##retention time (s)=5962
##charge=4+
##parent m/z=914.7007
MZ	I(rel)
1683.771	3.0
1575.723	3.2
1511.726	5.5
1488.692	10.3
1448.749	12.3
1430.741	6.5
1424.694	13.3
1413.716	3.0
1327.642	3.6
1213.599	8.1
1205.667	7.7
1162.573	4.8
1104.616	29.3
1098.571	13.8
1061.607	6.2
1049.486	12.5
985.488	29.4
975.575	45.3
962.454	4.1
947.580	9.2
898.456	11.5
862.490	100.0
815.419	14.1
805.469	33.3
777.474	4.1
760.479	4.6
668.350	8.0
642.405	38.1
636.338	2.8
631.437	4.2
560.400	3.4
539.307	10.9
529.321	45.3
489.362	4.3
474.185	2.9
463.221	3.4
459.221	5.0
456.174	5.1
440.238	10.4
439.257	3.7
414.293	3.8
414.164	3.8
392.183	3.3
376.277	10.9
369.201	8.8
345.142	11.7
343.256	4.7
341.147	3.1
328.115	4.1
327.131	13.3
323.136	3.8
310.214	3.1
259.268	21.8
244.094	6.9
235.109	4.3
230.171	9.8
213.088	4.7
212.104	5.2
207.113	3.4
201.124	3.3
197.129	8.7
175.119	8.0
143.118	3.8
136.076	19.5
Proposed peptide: [+229.1629]-LADIYGIETQDIYAIGDSPNDLSM[+15.9949]FEVAGHR
ID confidence: low, 50%
Other contenders: [+229.1629]-LADLYGIETQDIYAIGDSPNDLSM[+15.9949]FEVAGHR (low, 50%)
Observed mass: 3654.774 Da
Explained peaks, taking the likeliest candidate:
  136.076 Y immonium
  175.119 y1
  201.124 internal LS
  207.113 internal YA-CO
  212.104 internal PN
  230.171 intact tag
  235.109 internal YA
  244.094 internal QD
  327.131 internal PND
  343.256 b1
  345.142 internal TQD
  369.201 y3
  392.183 internal DIY
  414.164 internal DSPN
  414.293 b2
  440.238 y4
  463.221 internal ADIY
  474.185 internal ETQD
  529.321 b3
  539.307 y5
  642.405 b4
  668.350 y6
  777.474 a5
  805.469 b5
  815.419 y7
  862.490 b6
  898.456 y8-CH4SO
  947.580 a7
  962.454 y8
  975.575 b7
  985.488 y9-CH4SO
  1049.486 y9
  1098.571 y10-CH4SO
  1104.616 b8
  1162.573 y10
  1205.667 b9
  1213.599 y11-CH4SO
  1327.642 y12-CH4SO
  1424.694 y13-CH4SO
  1430.741 b11-H2O
  1448.749 b11
  1488.692 y13
  1511.726 y14-CH4SO
  1575.723 y14
  1683.771 y16-CH4SO

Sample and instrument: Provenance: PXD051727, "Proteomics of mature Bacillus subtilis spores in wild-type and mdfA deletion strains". The analysed material came from Bacillus subtilis PY79. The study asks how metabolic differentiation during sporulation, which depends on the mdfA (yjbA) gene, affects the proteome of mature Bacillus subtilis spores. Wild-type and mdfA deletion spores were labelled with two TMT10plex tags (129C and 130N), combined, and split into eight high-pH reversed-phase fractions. The protein sample was treated with trypsin for digestion. Acquired on Orbitrap Fusion.